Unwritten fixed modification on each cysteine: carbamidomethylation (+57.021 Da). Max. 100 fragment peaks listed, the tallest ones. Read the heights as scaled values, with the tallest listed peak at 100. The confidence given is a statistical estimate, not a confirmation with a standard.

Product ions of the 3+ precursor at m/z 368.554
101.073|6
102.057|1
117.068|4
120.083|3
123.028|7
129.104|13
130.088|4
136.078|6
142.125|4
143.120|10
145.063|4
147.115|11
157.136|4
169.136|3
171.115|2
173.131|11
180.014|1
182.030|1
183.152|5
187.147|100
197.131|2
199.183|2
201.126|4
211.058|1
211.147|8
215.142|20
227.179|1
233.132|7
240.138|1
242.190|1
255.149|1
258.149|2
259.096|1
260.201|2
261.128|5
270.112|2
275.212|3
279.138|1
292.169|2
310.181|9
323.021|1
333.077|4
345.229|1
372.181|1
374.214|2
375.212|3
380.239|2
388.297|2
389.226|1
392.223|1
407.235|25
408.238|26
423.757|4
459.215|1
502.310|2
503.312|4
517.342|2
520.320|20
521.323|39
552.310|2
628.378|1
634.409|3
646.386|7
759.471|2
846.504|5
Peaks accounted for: y1 +K at 147.115 | y2 +K at 275.212 | y3 +I at 388.297 | y4 +E at 517.342 | y5 +E at 646.386 | y6 +L at 759.471 | y6++ at 380.239 | y7 +S at 846.504 | y7++ at 423.757 | b2 +SG at 145.063 | b3 +L at 258.149 | y1-H2O at 129.104 | y1-NH3 at 130.088 | y5-H2O at 628.378 | b3-H2O at 240.138 | a2 at 117.068 | imm. E at 102.057
Putative IDs:
* SGLSLEEIKK, probability 0.90
Modified residues: none
Chemical formula: C48H86N12O17
Calculated mass: 1102.6234 Da
Bond coverage: 8 of 9
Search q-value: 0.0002
Observed mass: 1102.640 Da

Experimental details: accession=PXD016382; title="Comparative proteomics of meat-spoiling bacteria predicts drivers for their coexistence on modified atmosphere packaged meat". The protein sample was treated with trypsin for digestion. MS/MS on Q Exactive HF-X, fragmentation by HCD.